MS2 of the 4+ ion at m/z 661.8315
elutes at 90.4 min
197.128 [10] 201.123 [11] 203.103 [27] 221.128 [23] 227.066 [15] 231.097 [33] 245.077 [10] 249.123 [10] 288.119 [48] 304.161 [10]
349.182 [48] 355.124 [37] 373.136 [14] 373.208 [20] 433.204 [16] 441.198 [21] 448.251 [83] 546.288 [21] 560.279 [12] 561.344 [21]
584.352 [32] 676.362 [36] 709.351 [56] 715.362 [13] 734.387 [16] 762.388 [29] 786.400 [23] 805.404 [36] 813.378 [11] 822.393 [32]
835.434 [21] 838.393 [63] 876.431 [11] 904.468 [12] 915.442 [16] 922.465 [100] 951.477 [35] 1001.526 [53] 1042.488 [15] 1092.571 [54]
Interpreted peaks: 349.182 [y3 +SSR] | 448.251 [y4 +V] | 676.362 [y6 +DI] | 805.404 [y7 +E] | 904.468 [y8 +V] | 1001.526 [y9 +P] | 715.362 [b7] | 786.400 [b8 +A] | 915.442 [b9 +E] | 822.393 [b15++] | 1042.488 [b19++] | 734.387 [y13-H2O++] | 288.119 [int(SAE)] | 441.198 [int(PVED)]
Sequence: KVVEGDSAEEDENKLPVEDIVSSR
Probability correct: 0.90
Modified residues: none | Error: +3.5 ppm | Bond coverage: 10 of 23 | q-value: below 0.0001 | Neutral mass: 2643.297 Da | Stretches of unproven order: K1-S7, E10-L15, S22-R24

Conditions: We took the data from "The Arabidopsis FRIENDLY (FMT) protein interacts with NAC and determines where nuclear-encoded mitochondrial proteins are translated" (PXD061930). The biological source of the sample is Arabidopsis thaliana. The study asks which proteins are near the Arabidopsis FRIENDLY (FMT) protein during translation, using TurboID proximity labelling. Seedlings expressing Turbo-FMT or the Turbo-YFP control were labelled with biotin, with or without prior cycloheximide to block translation. Biotinylated proteins were purified and identified by LC-MS/MS. Conditions of this sample: material: seedlings; time: 8 days growth, 6 h biotin labelling; medium: liquid medium; extract: streptavidin-purified biotinylated proteins, on-bead trypsin digest. Digestion protease: trypsin. Mass spectrometer used: Q Exactive Plus.